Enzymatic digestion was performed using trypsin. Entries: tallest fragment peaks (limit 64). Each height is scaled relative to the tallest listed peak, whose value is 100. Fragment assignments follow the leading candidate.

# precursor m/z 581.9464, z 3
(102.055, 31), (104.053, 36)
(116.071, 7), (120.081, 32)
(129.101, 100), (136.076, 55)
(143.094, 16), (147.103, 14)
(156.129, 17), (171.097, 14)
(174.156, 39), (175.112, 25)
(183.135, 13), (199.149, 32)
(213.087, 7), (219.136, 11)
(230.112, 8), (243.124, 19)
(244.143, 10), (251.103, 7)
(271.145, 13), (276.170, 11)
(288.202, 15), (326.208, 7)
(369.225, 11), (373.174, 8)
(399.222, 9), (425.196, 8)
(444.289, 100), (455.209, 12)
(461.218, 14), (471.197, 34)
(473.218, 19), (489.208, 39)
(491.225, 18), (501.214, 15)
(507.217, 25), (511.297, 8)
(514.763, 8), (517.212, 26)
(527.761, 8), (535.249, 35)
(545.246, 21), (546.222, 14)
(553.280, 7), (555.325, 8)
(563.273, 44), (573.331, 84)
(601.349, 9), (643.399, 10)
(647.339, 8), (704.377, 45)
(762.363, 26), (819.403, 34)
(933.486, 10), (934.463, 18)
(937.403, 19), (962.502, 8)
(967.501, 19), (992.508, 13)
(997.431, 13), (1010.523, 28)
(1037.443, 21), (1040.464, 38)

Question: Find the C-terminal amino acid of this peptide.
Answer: The residue is arginine (R).

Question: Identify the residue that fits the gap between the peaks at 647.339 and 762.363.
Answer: The interval measures 115.024 and matches aspartate (D), residue mass 115.027.

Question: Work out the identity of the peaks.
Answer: 102.06 [imm E], 104.05 [imm M], 120.08 [imm F], 136.08 [imm Y], 276.17 [b2], 288.20 [y2], 373.17 [b6-NH3 2+], 399.22 [internal EGVL], 444.29 [y4], 555.33 [y5-H2O], 573.33 [y5], 647.34 [b5], 704.38 [y6], 762.36 [b6], 819.40 [y7], 1040.46 [b8]

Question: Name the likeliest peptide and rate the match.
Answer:
1) FKLEEDYDMEGVLR	99%

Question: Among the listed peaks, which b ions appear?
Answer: b2, b5, b6 and b8.

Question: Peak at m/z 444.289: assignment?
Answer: mz=444.289; ion=y4; description=the last 4 residues (GVLR), charge 1+

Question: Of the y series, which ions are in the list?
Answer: y2, y4, y5, y6 and y7.